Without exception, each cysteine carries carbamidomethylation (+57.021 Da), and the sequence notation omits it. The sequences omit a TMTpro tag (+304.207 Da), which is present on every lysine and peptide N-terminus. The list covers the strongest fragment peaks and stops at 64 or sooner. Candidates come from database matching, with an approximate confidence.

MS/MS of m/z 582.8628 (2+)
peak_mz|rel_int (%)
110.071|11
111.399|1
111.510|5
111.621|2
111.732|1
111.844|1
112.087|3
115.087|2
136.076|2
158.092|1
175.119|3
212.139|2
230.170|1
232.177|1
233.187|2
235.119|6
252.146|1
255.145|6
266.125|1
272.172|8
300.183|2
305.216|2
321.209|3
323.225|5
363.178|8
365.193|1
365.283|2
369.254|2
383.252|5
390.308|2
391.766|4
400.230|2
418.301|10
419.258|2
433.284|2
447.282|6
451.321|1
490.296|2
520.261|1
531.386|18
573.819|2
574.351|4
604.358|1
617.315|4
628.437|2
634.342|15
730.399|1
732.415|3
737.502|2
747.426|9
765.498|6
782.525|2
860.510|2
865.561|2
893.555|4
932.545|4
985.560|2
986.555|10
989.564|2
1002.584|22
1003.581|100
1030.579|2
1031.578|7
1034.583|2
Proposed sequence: LLPHQPR
Certainty: high, 98%
Formula: C47[13C]7H90N14[15N]2O12; Calculated mass: 1163.7100 Da; Mass error: +0.9 ppm; Matched intensity: 38%; Cleavages seen: 6 of 6; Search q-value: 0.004; Neutral mass: 1163.711 Da; Residues the ladder does not order: none
Fragment ions: imm. H (110.071), imm. R-NH3 (112.087), y1-NH3 (158.092), y1 (175.119), y2-NH3 (255.145), y2 (272.172), tag ion (305.216), int PHQ (363.178), b4^2 (383.252), a1 (390.308), y3 (400.230), b1 (418.301), b5^2 (447.282), y4-NH3 (520.261), b2 (531.386), precursor-NH3^2 (574.351), y5-NH3 (617.315), b3 (628.437), y5 (634.342), y6-NH3 (730.399), a4 (737.502), y6 (747.426), b4 (765.498), a5 (865.561), b5 (893.555)

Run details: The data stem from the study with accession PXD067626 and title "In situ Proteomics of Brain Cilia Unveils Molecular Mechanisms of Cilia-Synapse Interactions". The sample was taken from Mus musculus. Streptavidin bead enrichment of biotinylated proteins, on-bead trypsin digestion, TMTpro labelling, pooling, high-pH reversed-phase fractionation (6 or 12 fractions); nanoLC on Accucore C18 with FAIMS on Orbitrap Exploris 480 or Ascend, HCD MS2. Conditions of this sample: extract: streptavidin-enriched biotinylated proteins; fraction: fraction 1. Digested with trypsin. Peptide fragmentation: HCD.